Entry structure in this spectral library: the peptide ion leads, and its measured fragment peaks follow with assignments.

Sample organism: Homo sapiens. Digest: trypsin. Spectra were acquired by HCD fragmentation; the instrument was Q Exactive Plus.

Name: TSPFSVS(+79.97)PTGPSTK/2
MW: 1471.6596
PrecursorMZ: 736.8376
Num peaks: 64
102.055 101
110.072 186
115.087 71
116.071 112
120.081 201 imm. F
126.055 55
129.102 376 y1-H2O
130.065 426
130.086 82 y1-NH3
143.081 104
147.113 138 y1
155.081 59 int GP
157.097 81 int SP-CO
159.091 255
161.092 242 a2
167.081 65 int SP-H2O
170.060 69
175.119 207
183.149 62
185.092 87 int SP
189.087 147 b2
217.133 999 int PF-CO
224.102 57
245.128 515 int PF
248.160 114 y2
252.134 57
256.129 52 int PTG
268.129 118 b3-H2O
297.124 55
304.162 53
314.149 190 int SPF-H2O
332.160 339 int SPF
336.128 60
378.698 104 y8-H3PO4 2+
413.217 69
428.233 59 y9-H3PO4 2+
432.246 178 y4
489.265 326 y5
500.249 77
545.279 52 y11-H3PO4 2+
584.805 110
590.314 76 y6
593.809 373 y12-H3PO4 2+
604.267 131
633.788 56 y12-H2O 2+
642.798 139 y12 2+
669.356 82 y7-H2O
687.366 599 y7
717.355 96
739.369 53
756.387 316 y8-H3PO4
784.391 70
832.375 69
833.457 78
836.345 54
854.363 68 y8
855.460 259 y9-H3PO4
924.485 77
942.488 587 y10-H3PO4
974.447 57
1040.460 152 y10
1089.555 258 y11-H3PO4
1186.602 102 y12-H3PO4
1187.573 78
Confidence: 0.99

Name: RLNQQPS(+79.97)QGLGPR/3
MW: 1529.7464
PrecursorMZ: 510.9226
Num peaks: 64
101.060 74
101.071 342 imm. Q
102.055 260
110.072 525
111.044 187
112.087 234 imm. R-NH3
115.087 240
120.081 74
129.055 226
129.066 250
129.102 999
130.086 169
136.062 548
136.076 133
141.102 66
147.065 118
147.113 234
155.082 70
155.118 62
157.109 123 y1-H2O
158.092 72 y1-NH3
167.081 183
169.097 67
175.119 506 y1
201.122 64
226.083 231
226.155 133
232.140 375
244.092 136
244.166 120
248.137 263 b4-NH3 2+
250.119 77
255.145 149 y2-NH3
256.650 285 b4 2+
270.192 355 b2
272.172 152 y2
303.161 74
312.048 76
312.166 533 y3-NH3
329.192 356 y3
356.202 128
367.683 71
384.234 370 b3
395.202 131
399.695 60
401.262 288
403.717 60 b7-H3PO4 2+
461.241 64
484.299 169
493.131 161
499.298 437 y5
529.318 236
533.269 126
610.330 174 y6-NH3
612.357 337 a5
616.302 69
627.351 58 y6
640.351 436 b5
679.353 124
696.376 119 y7-H3PO4
707.337 58
724.371 451
793.425 547 y8-H3PO4
820.427 66
Confidence: 0.99

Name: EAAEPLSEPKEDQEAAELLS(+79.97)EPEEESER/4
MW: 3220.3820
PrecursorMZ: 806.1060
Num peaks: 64
101.071 97 imm. Q
102.055 675 a1
110.072 232
115.087 96 int AA-CO
120.081 283
129.102 397
130.050 95
136.062 122
136.075 103
143.081 104 int AA
147.112 101
155.081 156
167.081 90
173.092 391 a2
175.119 314 y1
183.077 156 b2-H2O
183.112 98 int LS-H2O
183.149 338 int PL-CO
197.128 93
199.071 146
199.108 174 int EP-CO
201.087 999 b2
201.123 136 int LS
211.144 218 int PL
226.119 336
227.102 235 int EP
241.081 97
254.113 271 b3-H2O
272.124 335 b3
298.139 100 int AEP
298.175 105 int PLS
304.162 122 y2
312.155 98
355.160 96
383.156 162 b4-H2O
391.194 225 y3
401.168 126 b4
427.220 165 int EPLS
438.190 741 y7 2+
494.975 139
520.236 185 y4
562.012 93
577.270 118
580.881 88
581.381 108
593.761 112 y10-H3PO4 2+
612.789 163
619.280 100
648.312 123
649.279 253 y5
650.302 139 y11-H3PO4 2+
712.829 244 b13 2+
727.322 111 int PKEDQE
756.888 95
778.316 164 y6
798.360 124
869.400 131
875.372 929 y7
998.442 149
1073.432 258 y9-H3PO4
1101.429 110
1186.521 370 y10-H3PO4
1299.605 138 y11-H3PO4
1424.634 105
Confidence: 0.99

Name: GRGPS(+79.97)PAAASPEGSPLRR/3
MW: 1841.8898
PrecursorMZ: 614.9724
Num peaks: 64
101.072 46
102.055 125 imm. E
110.072 323
112.087 110 imm. R-NH3
120.081 106
129.102 708
130.086 66
136.076 147
141.102 130
147.113 70
155.082 49
157.108 38 y1-H2O
169.097 173
175.119 336 y1
197.103 66 b2-NH3
199.108 46
201.085 39
214.129 47 b2
227.103 59
235.083 65
240.134 160 int PAA
252.108 144
338.679 61 b8-H3PO4 2+
343.206 141 y6 2+
349.183 147
385.126 42
436.902 45
437.227 389 b5-H3PO4
447.743 61 y8-NH3 2+
456.256 144 y8 2+
471.754 115
475.226 61
499.773 66 y9 2+
516.797 39
532.805 49
535.285 43 y10 2+
537.930 41
541.810 51
543.921 48
567.293 45
570.805 38 y11 2+
571.301 48 y11 2+ iso1
572.635 48
576.306 39
576.634 120
581.788 46
582.311 999 p-H3PO4 3+
588.312 367
599.285 43
606.325 49 y12 2+
617.200 38
649.328 50
654.854 413 y13 2+
697.859 58
703.361 47
704.335 45
719.393 45
746.843 42
747.395 42 b9-H3PO4
766.401 52 y16-H3PO4 2+
795.407 48
894.471 62 y8-NH3
941.492 65
942.503 136
Confidence: 0.99